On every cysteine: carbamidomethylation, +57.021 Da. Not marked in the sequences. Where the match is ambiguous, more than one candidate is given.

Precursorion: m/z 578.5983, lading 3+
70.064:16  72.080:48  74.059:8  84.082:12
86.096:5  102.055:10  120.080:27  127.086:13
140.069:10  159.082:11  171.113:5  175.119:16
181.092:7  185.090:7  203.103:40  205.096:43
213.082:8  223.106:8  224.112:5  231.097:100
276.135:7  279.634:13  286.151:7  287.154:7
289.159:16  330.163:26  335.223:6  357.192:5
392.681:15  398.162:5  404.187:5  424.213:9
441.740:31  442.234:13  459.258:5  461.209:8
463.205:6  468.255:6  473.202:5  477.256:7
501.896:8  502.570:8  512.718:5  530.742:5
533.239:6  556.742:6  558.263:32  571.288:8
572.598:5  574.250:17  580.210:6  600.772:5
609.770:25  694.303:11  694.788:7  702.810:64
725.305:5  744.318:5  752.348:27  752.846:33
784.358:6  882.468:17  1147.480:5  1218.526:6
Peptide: TEVWASEFHDELDR (very high)
Monoisotopic mass: 1732.7693 Da
Mass error: +2.2 ppm
Backbone bonds with an ion: 7 of 13
Protein match: Large ribosomal subunit protein uL3 (rplC, I3R7Q9)
Protein positions: 99-112
Precursor neutral mass: 1732.773 Da
What each peak is: 72.080 -> V immonium, 74.059 -> a(1), 86.096 -> L/I immonium, 102.055 -> E immonium, 120.080 -> F immonium, 175.119 -> y(1), 203.103 -> a(2), 231.097 -> b(2), 286.151 -> int VW, 330.163 -> b(3), 357.192 -> int VWA, 392.681 -> y(6)(2+), 501.896 -> y(12)(3+), 530.742 -> y(8)(2+), 572.598 -> precursor-H2O(3+), 574.250 -> y(9)(2+), 600.772 -> y(10)-H2O(2+), 609.770 -> y(10)(2+), 694.303 -> y(11)-NH3(2+), 702.810 -> y(11)(2+), 752.348 -> y(12)(2+), 752.846 -> y(12)(2+) M+1, 784.358 -> y(6), 1147.480 -> y(9), 1218.526 -> y(10)

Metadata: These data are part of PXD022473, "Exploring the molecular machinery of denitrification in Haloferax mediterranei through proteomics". The sample comes from Haloferax mediterranei ATCC 33500. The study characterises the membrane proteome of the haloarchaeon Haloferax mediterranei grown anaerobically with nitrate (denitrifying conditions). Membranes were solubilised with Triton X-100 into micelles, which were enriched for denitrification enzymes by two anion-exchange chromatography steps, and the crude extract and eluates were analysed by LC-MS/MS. The sample: strain: R-4 (ATCC 33500); material: membrane fraction (detergent micelles); genotype: wild type; treatment: anaerobic with 50 mM nitrate (denitrifying); time: 6 days anaerobic incubation; medium: 20% salt water with 0.5% yeast extract; extract: Triton X-100 solubilised membrane proteins; method: reversed-phase peptide LC, positive ESI QTOF, Auto MS/MS. The digestion used trypsin. Fragmentation = CID.